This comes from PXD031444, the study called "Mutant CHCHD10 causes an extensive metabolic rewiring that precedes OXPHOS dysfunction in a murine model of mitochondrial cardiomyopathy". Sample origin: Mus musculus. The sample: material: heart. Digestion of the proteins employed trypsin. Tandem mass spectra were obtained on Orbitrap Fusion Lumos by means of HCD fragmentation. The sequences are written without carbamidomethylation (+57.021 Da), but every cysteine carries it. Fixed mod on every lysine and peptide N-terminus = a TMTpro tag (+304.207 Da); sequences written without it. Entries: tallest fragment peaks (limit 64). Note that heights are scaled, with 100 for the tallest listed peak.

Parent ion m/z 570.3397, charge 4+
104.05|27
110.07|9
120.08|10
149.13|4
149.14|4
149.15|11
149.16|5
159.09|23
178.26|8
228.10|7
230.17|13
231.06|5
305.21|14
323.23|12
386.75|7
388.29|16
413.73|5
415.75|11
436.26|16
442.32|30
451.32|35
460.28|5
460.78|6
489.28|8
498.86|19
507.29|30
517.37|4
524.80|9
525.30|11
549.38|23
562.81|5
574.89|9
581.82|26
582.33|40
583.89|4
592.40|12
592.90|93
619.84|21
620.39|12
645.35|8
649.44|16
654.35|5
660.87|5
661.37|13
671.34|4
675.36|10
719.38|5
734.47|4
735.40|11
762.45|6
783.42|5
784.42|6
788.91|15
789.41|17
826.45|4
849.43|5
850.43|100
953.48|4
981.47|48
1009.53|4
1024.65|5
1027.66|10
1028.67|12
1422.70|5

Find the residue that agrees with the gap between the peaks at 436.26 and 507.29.
Delta = 71.03; match: alanine (A) (residue mass 71.04).

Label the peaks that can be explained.
mz,ion
104.05,imm. M
231.06,int. DD
305.21,cleaved tag
436.26,b1
442.32,y2++
451.32,y1
489.28,b2-H2O
498.86,y3++
507.29,b2
549.38,y4++
583.89,y5-H2O++
592.90,y5++
649.44,y6++
734.47,int. STLK
735.40,b4
850.43,b5
953.48,a6
981.47,b6

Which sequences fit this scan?
- MALDDMISTLKK (confident)

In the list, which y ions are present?
y1, y2, y3, y4, y5 and y6.

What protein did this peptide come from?
T-complex protein 1 subunit gamma (Cct3, P80318), residues 128 to 139.